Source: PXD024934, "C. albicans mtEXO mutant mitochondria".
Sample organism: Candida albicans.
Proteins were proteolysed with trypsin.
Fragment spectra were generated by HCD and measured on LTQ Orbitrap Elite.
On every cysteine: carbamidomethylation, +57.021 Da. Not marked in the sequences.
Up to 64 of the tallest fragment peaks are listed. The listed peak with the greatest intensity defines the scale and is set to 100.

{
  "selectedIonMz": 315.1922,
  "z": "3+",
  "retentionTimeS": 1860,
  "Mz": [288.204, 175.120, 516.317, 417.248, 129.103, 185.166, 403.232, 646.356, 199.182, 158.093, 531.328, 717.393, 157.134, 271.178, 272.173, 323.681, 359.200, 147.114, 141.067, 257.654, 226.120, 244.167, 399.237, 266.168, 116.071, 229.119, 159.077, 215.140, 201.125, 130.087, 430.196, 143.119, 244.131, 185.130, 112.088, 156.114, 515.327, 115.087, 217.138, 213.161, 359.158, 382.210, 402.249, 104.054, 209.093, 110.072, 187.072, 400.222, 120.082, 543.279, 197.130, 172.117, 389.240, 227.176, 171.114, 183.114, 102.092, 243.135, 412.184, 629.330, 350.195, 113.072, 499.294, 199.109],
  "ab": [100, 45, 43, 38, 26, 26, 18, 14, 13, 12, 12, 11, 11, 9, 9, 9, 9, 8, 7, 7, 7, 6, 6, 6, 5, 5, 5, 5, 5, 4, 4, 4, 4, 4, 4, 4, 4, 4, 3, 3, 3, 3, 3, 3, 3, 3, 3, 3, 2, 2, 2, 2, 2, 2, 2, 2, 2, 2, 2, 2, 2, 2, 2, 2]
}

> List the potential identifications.
LLADKDIR
How sure: 99%

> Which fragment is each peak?
112.088 R-NH3 immonium | 157.134 int. LA-CO | 158.093 y1-NH3 | 159.077 int. AD-CO | 175.120 y1 | 185.130 int. LA | 187.072 int. AD | 199.182 a2 | 201.125 int. DI-CO | 227.176 b2 | 229.119 int. DI | 244.131 int. DK | 257.654 y4-NH3++ | 266.168 y4++ | 271.178 y2-NH3 | 288.204 y2 | 323.681 y5++ | 350.195 y6-H2O++ | 359.158 int. DKD | 359.200 y6++ | 403.232 y3 | 430.196 int. ADKD | 531.328 y4 | 629.330 y5-NH3 | 646.356 y5 | 717.393 y6

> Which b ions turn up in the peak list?
b2.

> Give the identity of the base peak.
m/z 288.204 = y2; the last 2 residues (IR), charge 1+.